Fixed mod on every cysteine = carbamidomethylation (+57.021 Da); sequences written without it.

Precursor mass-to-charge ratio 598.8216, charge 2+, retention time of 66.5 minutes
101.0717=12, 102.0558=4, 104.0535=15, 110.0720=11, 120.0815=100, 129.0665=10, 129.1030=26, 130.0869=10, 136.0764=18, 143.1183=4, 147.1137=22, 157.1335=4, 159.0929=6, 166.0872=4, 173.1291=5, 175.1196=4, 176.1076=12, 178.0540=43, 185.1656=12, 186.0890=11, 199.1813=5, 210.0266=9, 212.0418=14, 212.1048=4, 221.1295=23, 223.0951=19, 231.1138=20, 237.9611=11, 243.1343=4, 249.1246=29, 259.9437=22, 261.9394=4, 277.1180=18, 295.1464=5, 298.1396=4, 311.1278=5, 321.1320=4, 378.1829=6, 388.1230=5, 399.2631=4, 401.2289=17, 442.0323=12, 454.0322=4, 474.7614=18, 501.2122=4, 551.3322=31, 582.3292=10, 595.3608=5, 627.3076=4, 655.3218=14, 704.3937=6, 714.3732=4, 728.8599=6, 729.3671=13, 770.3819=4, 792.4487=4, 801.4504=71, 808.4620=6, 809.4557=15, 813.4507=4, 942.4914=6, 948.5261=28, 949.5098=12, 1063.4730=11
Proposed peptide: FTFPNIASATK
Reliability: more likely than not
Precursor neutral mass: 1195.629 Da
Identified fragments: 147.1137 = y1 | 704.3937 = y7 | 801.4504 = y8 | 401.2289 = y8^2 | 948.5261 = y9 | 474.7614 = y9^2 | 249.1246 = b2 | 129.1030 = y1-18 | 130.0869 = y1-17 | 231.1138 = b2-18 | 378.1829 = b3-18 | 221.1295 = a2 | 212.1048 = int(PN) | 120.0815 = imm(F)

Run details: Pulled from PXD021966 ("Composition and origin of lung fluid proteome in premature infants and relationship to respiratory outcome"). Organism of origin: Homo sapiens. For digestion, trypsin was used. Recorded with HCD fragmentation (instrument: Q Exactive).